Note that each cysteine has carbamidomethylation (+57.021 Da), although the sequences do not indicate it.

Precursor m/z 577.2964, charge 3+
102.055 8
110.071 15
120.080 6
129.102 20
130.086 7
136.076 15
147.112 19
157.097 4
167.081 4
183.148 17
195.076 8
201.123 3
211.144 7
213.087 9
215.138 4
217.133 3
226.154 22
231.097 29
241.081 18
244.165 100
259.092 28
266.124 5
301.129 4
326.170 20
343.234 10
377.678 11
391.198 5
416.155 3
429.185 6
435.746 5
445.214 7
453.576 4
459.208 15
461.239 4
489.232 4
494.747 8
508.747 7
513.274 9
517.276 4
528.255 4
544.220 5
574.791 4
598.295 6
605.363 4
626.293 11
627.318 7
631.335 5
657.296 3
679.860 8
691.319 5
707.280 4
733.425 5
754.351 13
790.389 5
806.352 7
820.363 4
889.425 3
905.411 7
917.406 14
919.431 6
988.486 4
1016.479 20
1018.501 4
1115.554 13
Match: EELPLDYHQYVVPK (very high, 99%)
Modifications: none | Chemical formula: C81H120N18O24 | Calculated mass: 1728.8723 Da | Explained intensity: 66% | Neutral mass: 1728.867 Da | Order not fixed by the main ion series: Y10-V11
Labelled peaks:
102.055 8 = a1
110.071 15 = imm(H)
120.080 6 = ?
129.102 20 = y1-H2O
130.086 7 = y1-NH3
136.076 15 = imm(Y)
147.112 19 = y1
157.097 4 = ?
167.081 4 = ?
183.148 17 = LP-CO internal
195.076 8 = ?
201.123 3 = ?
211.144 7 = LP internal
213.087 9 = ?
215.138 4 = ?
217.133 3 = ?
226.154 22 = y2-H2O
231.097 29 = a2
241.081 18 = b2-H2O
244.165 100 = y2
259.092 28 = b2
266.124 5 = HQ internal
301.129 4 = YH internal
326.170 20 = PLD internal
343.234 10 = y3
377.678 11 = ?
391.198 5 = QYV internal
416.155 3 = DYH internal
429.185 6 = YHQ internal
435.746 5 = y7^2+
445.214 7 = ?
453.576 4 = y11^3+
459.208 15 = ?
461.239 4 = ?
489.232 4 = PLDY internal
494.747 8 = ?
508.747 7 = ?
513.274 9 = ?
517.276 4 = y8^2+
528.255 4 = HQYV internal
544.220 5 = ?
574.791 4 = y9^2+
598.295 6 = ?
605.363 4 = y5
626.293 11 = PLDYH internal
627.318 7 = ?
631.335 5 = y10^2+
657.296 3 = ?
679.860 8 = y11^2+
691.319 5 = ?
707.280 4 = ?
733.425 5 = y6
754.351 13 = PLDYHQ internal
790.389 5 = ?
806.352 7 = ?
820.363 4 = ?
889.425 3 = ?
905.411 7 = ?
917.406 14 = ?
919.431 6 = ?
988.486 4 = ?
1016.479 20 = ?
1018.501 4 = ?
1115.554 13 = ?

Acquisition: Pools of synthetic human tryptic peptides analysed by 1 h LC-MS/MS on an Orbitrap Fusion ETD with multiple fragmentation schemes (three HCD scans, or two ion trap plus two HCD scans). Sample conditions: run type: standard. Spectra were acquired by HCD fragmentation. Sample: chemically synthesised peptides.